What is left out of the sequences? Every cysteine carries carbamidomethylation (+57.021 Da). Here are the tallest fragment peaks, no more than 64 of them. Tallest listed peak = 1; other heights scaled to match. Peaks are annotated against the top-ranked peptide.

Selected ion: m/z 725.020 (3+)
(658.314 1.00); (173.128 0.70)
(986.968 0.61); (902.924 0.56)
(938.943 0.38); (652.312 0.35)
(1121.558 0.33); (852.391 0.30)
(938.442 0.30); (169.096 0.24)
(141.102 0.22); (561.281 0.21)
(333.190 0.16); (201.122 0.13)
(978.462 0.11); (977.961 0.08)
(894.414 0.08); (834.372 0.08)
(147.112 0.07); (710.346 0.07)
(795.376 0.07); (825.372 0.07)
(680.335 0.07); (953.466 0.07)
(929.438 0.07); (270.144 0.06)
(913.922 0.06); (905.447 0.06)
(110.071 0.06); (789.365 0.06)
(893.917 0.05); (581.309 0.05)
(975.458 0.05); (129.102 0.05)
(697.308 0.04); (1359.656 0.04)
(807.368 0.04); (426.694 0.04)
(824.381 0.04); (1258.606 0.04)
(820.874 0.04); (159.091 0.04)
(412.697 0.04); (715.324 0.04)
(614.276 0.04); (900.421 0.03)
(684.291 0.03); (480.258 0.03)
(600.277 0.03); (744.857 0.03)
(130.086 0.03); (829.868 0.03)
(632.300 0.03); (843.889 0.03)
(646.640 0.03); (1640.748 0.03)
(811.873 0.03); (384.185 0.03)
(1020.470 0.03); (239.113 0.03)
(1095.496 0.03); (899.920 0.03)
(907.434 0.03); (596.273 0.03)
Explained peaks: 147.112 y(1) +K; 333.190 y(2) +W; 480.258 y(3) +F; 581.309 y(4) +T; 710.346 y(5) +E; 825.372 y(6) +D; 953.466 y(7) +K; 1121.558 y(9) +PA; 561.281 y(9)^2+; 1258.606 y(10) +H; 1359.656 y(11) +T; 680.335 y(11)^2+; 744.857 y(12)^2+ +E; 795.376 y(13)^2+ +T; 902.924 y(15)^2+ +TN; 938.442 y(16)^2+ +A; 986.968 y(17)^2+ +P; 658.314 y(17)^3+; 201.122 b(2) +SL; 129.102 y(1)-H2O; 130.086 y(1)-NH3; 807.368 y(6)-H2O; 843.889 y(14)-NH3^2+; 893.917 y(15)-H2O^2+; 894.414 y(15)-NH3^2+; 929.438 y(16)-H2O^2+; 977.961 y(17)-H2O^2+; 978.462 y(17)-NH3^2+; 173.128 a(2); 141.102 internal PA-CO; 169.096 internal PA; 239.113 internal TH; 270.144 internal PAT; 384.185 internal PATN; 614.276 internal PATNTE; 110.071 imm(H); 159.091 imm(W); 938.943 y(16)^2+ 13C
Top candidate: SLPATNTETHPAKDETFWK (high)
Modified residues: none; Formula: C97H145N25O32; Theoretical neutral mass: 2172.0487 Da; Species: Homo sapiens; Observed mass: 2172.038 Da

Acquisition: Species: Homo sapiens. Peptide fragmentation: HCD.